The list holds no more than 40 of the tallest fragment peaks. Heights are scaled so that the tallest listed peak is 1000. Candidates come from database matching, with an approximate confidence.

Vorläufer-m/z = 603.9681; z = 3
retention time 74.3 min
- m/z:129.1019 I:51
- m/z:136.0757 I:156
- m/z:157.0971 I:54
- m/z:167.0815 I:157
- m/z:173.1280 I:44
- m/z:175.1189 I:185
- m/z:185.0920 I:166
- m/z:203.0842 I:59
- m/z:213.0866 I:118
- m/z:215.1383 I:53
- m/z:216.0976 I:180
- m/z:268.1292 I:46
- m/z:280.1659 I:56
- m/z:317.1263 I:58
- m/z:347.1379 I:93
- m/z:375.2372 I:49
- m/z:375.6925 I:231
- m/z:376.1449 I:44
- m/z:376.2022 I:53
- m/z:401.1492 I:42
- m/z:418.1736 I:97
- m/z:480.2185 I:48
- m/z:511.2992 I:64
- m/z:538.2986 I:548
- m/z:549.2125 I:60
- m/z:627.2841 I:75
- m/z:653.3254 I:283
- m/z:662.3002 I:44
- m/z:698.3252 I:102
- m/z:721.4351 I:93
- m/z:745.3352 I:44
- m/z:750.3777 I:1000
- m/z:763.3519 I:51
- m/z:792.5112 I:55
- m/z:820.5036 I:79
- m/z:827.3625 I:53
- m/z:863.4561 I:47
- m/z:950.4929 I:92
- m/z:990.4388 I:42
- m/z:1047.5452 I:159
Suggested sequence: TNMAMLTPSIPDYTVR
Est. probability: 0.99
Next best: nothing close
Mods: none | Molecular formula: C78H128N20O25S2 | Theoretical neutral mass: 1808.8801 Da | Bond coverage: 13 of 15 | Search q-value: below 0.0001 | Taxon: Dreissena polymorpha | Neutral mass: 1808.882 Da | Residues the ladder does not order: T1-N2, T14-V15
Fragment annotation:
- m/z:129.1019 I:51 assignment:?
- m/z:136.0757 I:156 assignment:imm Y
- m/z:157.0971 I:54 assignment:int PS-28
- m/z:167.0815 I:157 assignment:int PS-18
- m/z:173.1280 I:44 assignment:?
- m/z:175.1189 I:185 assignment:y1
- m/z:185.0920 I:166 assignment:int PS
- m/z:203.0842 I:59 assignment:int MA
- m/z:213.0866 I:118 assignment:int PD
- m/z:215.1383 I:53 assignment:int LT
- m/z:216.0976 I:180 assignment:b2
- m/z:268.1292 I:46 assignment:?
- m/z:280.1659 I:56 assignment:?
- m/z:317.1263 I:58 assignment:int NMA
- m/z:347.1379 I:93 assignment:b3
- m/z:375.2372 I:49 assignment:y3
- m/z:375.6925 I:231 assignment:y6^2
- m/z:376.1449 I:44 assignment:?
- m/z:376.2022 I:53 assignment:?
- m/z:401.1492 I:42 assignment:b4-17
- m/z:418.1736 I:97 assignment:b4
- m/z:480.2185 I:48 assignment:?
- m/z:511.2992 I:64 assignment:?
- m/z:538.2986 I:548 assignment:y4
- m/z:549.2125 I:60 assignment:b5
- m/z:627.2841 I:75 assignment:?
- m/z:653.3254 I:283 assignment:y5
- m/z:662.3002 I:44 assignment:b6
- m/z:698.3252 I:102 assignment:?
- m/z:721.4351 I:93 assignment:?
- m/z:745.3352 I:44 assignment:b7-18
- m/z:750.3777 I:1000 assignment:y6
- m/z:763.3519 I:51 assignment:b7
- m/z:792.5112 I:55 assignment:?
- m/z:820.5036 I:79 assignment:?
- m/z:827.3625 I:53 assignment:?
- m/z:863.4561 I:47 assignment:y7
- m/z:950.4929 I:92 assignment:y8
- m/z:990.4388 I:42 assignment:?
- m/z:1047.5452 I:159 assignment:y9

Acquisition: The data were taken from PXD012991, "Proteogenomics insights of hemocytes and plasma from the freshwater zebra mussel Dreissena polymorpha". The sample was prepared from Dreissena polymorpha. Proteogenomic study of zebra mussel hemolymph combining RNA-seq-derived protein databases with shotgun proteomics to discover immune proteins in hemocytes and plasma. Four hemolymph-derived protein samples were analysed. The protein sample was treated with trypsin for digestion. MS used: Q Exactive.